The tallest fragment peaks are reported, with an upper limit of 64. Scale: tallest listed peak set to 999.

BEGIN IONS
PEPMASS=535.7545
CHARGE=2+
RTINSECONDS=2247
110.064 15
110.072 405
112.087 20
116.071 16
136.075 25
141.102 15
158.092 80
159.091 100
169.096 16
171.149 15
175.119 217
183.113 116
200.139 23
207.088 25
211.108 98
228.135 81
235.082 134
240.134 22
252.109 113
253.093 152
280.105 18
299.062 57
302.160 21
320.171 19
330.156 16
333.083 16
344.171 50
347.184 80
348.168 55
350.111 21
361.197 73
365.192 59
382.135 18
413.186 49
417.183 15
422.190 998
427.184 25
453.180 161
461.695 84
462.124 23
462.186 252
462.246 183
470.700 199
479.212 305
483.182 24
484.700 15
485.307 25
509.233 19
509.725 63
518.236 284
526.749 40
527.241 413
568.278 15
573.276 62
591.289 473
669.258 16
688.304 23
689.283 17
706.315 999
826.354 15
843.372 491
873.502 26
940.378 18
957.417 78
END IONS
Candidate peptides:
1. LNHDETWR | 99%
Modified residues: none; Theoretical neutral mass: 1069.4941 Da; Precursor error: +0.3 ppm; Intensity explained: 79%; Taxon: Homo sapiens; Neutral mass: 1069.494 Da; Order not fixed by the main ion series: none
Labelled peaks: 706.32 -> y5; 422.19 -> y6²⁺; 843.37 -> y6; 591.29 -> y4; 527.24 -> p-NH3²⁺; 110.07 -> imm(H); 479.21 -> y7²⁺; 175.12 -> y1; 470.70 -> y7-NH3²⁺; 462.25 -> y3; 253.09 -> internal HD; 252.11 -> internal NH; 159.09 -> imm(W); 211.11 -> b2-NH3; 228.14 -> b2; 158.09 -> y1-NH3; 347.18 -> b3-H2O; 957.42 -> y7; 361.20 -> y2; 573.28 -> y4-H2O; 365.19 -> b3; 348.17 -> b3-NH3; 344.17 -> y2-NH3; 413.19 -> y6-H2O²⁺; 526.75 -> p-H2O²⁺; 483.18 -> internal HDET; 200.14 -> a2; 688.30 -> y5-H2O; 112.09 -> imm(R-NH3); 382.14 -> internal HDE; 689.28 -> y5-NH3; 826.35 -> y6-NH3

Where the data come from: Sample: Homo sapiens. Fragmentation | HCD.